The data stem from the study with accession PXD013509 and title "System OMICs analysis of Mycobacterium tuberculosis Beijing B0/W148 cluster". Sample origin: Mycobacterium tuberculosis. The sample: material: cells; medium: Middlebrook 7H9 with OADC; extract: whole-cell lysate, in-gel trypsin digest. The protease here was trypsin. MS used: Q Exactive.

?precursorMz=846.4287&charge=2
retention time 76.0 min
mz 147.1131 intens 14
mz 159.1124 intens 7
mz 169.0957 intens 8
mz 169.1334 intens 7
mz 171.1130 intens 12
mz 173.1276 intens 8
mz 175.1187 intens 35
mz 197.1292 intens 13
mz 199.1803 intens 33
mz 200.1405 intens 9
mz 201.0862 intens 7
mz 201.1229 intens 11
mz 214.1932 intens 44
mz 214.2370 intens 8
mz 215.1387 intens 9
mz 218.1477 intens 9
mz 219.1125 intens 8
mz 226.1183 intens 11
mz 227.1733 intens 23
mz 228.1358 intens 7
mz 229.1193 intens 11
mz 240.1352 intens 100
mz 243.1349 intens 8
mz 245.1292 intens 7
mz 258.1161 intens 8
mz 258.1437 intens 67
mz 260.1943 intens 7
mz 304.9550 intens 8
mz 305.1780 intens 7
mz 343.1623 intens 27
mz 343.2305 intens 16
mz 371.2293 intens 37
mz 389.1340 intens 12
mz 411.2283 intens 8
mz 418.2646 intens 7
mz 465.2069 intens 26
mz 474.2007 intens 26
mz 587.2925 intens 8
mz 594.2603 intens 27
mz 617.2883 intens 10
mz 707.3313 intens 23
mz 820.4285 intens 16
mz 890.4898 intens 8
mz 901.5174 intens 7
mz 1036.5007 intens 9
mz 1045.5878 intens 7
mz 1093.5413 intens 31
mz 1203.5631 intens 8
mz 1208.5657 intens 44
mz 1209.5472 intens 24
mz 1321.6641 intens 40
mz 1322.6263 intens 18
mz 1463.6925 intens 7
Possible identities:
1. GSIIIDGTDIIEC[Carbamidomethyl]SAK [almost certain]
Modified residues: carbamidomethylation on C13
Monoisotopic mass: 1690.8448 Da
Intensity explained: 49%
Protein match: Probable ribonucleotide transport ATP-binding protein mkl (mkl, P9WQL5)
Protein positions: 82-97
Species: Mycobacterium tuberculosis
Order taken from the database: G1-I3, T8-D9
Explained peaks:
* 147.1131 = y1
* 200.1405 = y2-18
* 201.1229 = y2-17
* 215.1387 = internal-IE-28
* 218.1477 = y2
* 229.1193 = internal-ID
* 240.1352 = b3-18
* 243.1349 = internal-IE
* 258.1437 = b3
* 305.1780 = y3
* 371.2293 = b4
* 389.1340 = internal-DGTD
* 465.2069 = y4
* 594.2603 = y5
* 707.3313 = y6
* 820.4285 = y7
* 1036.5007 = y9
* 1093.5413 = y10
* 1208.5657 = y11